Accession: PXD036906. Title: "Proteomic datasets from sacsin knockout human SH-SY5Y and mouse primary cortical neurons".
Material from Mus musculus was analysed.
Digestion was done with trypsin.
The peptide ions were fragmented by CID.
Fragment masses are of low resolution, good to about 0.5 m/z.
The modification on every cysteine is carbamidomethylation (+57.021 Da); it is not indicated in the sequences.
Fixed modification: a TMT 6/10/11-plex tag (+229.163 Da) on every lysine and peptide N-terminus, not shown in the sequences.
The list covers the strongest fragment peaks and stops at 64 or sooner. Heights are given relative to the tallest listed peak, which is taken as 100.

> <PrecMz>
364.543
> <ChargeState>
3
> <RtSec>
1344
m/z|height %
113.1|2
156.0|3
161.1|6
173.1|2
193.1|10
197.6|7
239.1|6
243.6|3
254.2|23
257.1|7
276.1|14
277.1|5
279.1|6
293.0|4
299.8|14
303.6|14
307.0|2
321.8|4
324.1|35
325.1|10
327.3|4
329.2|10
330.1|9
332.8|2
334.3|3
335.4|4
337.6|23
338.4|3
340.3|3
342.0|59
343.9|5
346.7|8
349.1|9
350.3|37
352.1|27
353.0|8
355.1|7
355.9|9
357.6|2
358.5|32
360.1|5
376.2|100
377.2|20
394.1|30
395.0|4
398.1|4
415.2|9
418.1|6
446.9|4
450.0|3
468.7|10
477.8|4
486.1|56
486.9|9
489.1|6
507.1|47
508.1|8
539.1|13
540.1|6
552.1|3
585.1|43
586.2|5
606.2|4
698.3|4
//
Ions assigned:
y1: 156.0
y2: 257.1
y3: 394.1
y4: 507.1
y4^2+: 254.2
y5: 606.2
y5^2+: 303.6
b3: 415.2
b4: 486.1
b5: 585.1
b6: 698.3
b8^2+: 468.7
p-H2O^3+: 358.5
y3 M+1: 395.0
b4 M+1: 486.9
y4 M+1: 508.1
b5 M+1: 586.2
Peptide call: GAGAVIHTH (secure)
Modified residues: only the fixed ones | Formula: C45[13C]4H79N14[15N]O13 | Monoisotopic mass: 1090.6086 Da | Matched intensity: 36% | Backbone bonds with an ion: 6 of 8 | From protein: Methylthioribulose-1-phosphate dehydratase (Apip, Q9WVQ5) | Organism: Mus musculus | Specificity: one end was not made by the enzyme | Order not fixed by the main ion series: G1-G3